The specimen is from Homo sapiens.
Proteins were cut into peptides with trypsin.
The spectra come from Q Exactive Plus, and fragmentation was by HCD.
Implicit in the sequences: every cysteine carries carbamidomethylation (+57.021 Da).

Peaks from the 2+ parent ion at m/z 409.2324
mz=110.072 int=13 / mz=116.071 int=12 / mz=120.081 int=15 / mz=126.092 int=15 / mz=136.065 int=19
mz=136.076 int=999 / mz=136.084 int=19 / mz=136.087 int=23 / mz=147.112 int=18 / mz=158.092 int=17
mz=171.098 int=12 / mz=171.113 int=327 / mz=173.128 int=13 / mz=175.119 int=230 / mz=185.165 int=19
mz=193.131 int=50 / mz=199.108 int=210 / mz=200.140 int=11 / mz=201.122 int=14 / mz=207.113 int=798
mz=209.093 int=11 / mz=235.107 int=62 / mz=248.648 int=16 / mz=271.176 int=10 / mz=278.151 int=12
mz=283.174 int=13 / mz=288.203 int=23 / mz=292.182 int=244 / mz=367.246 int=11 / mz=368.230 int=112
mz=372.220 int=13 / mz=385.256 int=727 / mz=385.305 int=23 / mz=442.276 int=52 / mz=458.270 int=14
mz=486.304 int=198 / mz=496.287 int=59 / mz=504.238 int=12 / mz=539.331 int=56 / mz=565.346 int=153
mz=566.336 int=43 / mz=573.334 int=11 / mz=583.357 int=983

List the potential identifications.
AYPTPLR (secure)

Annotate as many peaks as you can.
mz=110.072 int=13 n/a / mz=116.071 int=12 n/a / mz=120.081 int=15 n/a / mz=126.092 int=15 n/a / mz=136.065 int=19 n/a
mz=136.076 int=999 Imm-Y / mz=136.084 int=19 n/a / mz=136.087 int=23 n/a / mz=147.112 int=18 n/a / mz=158.092 int=17 y1-NH3
mz=171.098 int=12 n/a / mz=171.113 int=327 internal-PT-CO / mz=173.128 int=13 n/a / mz=175.119 int=230 y1 / mz=185.165 int=19 n/a
mz=193.131 int=50 n/a / mz=199.108 int=210 internal-PT / mz=200.140 int=11 n/a / mz=201.122 int=14 n/a / mz=207.113 int=798 a2
mz=209.093 int=11 n/a / mz=235.107 int=62 b2 / mz=248.648 int=16 n/a / mz=271.176 int=10 y2-NH3 / mz=278.151 int=12 n/a
mz=283.174 int=13 y5-H2O++ / mz=288.203 int=23 y2 / mz=292.182 int=244 y5++ / mz=367.246 int=11 y3-H2O / mz=368.230 int=112 y3-NH3
mz=372.220 int=13 n/a / mz=385.256 int=727 y3 / mz=385.305 int=23 n/a / mz=442.276 int=52 n/a / mz=458.270 int=14 n/a
mz=486.304 int=198 y4 / mz=496.287 int=59 n/a / mz=504.238 int=12 n/a / mz=539.331 int=56 n/a / mz=565.346 int=153 y5-H2O
mz=566.336 int=43 n/a / mz=573.334 int=11 n/a / mz=583.357 int=983 y5